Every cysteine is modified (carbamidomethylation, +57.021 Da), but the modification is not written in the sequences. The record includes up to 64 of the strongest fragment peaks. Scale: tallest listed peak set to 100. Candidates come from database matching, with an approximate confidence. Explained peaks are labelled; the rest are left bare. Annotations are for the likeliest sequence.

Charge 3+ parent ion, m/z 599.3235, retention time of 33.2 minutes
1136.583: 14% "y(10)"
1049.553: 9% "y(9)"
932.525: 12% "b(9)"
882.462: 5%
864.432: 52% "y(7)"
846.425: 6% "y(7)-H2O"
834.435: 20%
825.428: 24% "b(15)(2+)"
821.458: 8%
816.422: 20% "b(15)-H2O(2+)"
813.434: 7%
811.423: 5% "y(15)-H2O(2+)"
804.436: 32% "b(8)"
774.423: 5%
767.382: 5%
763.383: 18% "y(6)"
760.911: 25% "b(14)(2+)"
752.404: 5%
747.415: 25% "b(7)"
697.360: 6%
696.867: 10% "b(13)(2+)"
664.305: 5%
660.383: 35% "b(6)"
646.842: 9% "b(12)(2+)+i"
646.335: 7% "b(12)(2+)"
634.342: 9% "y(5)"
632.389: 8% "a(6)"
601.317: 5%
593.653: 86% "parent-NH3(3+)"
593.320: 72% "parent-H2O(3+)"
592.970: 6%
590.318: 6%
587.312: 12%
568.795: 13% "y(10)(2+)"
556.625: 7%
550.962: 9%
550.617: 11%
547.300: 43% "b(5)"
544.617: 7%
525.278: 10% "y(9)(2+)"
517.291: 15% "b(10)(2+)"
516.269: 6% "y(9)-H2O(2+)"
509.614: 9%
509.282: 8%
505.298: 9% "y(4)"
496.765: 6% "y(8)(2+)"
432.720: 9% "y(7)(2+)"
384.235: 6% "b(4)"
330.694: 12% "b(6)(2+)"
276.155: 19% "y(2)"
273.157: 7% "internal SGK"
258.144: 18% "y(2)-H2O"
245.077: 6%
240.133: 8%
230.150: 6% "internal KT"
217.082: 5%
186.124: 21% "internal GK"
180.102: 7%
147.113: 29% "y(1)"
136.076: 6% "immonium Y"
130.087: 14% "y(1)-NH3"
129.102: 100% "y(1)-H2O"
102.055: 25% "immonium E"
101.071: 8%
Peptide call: RAVGYLSGKTEETKEK
Conf.: confident, 99%
Modified residues: none | Chemical formula: C77H130N22O27 | Precursor mass error: +0.6 ppm | Backbone bonds with an ion: 12 of 15 | Measured neutral mass: 1794.949 Da | Stretches of unproven order: R1-G4

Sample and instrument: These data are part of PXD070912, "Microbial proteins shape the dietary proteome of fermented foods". Proteins were subjected to digestion with trypsin. Mass spectrometer: Orbitrap Exploris 480. Fragmentation method: HCD.